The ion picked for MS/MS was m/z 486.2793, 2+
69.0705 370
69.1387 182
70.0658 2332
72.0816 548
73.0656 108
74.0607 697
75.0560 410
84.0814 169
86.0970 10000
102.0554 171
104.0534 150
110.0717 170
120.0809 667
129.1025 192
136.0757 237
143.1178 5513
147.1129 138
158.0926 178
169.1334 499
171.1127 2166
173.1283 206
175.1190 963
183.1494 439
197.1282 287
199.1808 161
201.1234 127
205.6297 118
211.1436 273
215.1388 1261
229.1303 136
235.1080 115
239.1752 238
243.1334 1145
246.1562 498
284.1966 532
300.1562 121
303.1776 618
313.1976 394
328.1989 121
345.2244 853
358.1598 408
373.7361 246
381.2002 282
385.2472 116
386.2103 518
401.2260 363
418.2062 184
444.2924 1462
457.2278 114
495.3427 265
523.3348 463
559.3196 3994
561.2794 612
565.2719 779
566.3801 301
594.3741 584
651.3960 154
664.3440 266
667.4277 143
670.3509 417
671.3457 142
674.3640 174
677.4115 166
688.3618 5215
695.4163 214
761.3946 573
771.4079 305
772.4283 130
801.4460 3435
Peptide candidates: {"GIIEDVVAR": "confident"}
Mods: none | Formula: C42H74N12O14 | Mass error: -0.7 ppm | Explained intensity: 71% | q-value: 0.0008 | Order not fixed by the main ion series: G1-I2
Fragment assignments:
V immonium: 72.0816
L/I immonium: 86.0970
E immonium: 102.0554
a2: 143.1178
y1-NH3: 158.0926
b2: 171.1127
y1: 175.1190
int(IE-CO): 215.1388
y2-NH3: 229.1303
int(IE): 243.1334
y2: 246.1562
b3: 284.1966
y3-NH3: 328.1989
y3: 345.2244
int(IED): 358.1598
y7 2+: 401.2260
y4: 444.2924
int(IEDV): 457.2278
y5: 559.3196
y6-H2O: 670.3509
y6: 688.3618
y7: 801.4460
Another precursor seems to contribute: RGVPIATPVFDGAR/3 at m/z 485.94, with y3 303.1776, b3 313.1976, y4 418.2062, b5 523.3348, y5 565.2719, b6 594.3741, y6 664.3440, b7 695.4163, y7 761.3946

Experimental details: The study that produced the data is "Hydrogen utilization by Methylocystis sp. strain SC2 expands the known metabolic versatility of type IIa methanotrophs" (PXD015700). The sample comes from Methylocystis hydrogenophila. Conditions of this sample: strain: SC2; material: cells. Proteins were subjected to digestion with trypsin. MS/MS acquired on Q Exactive.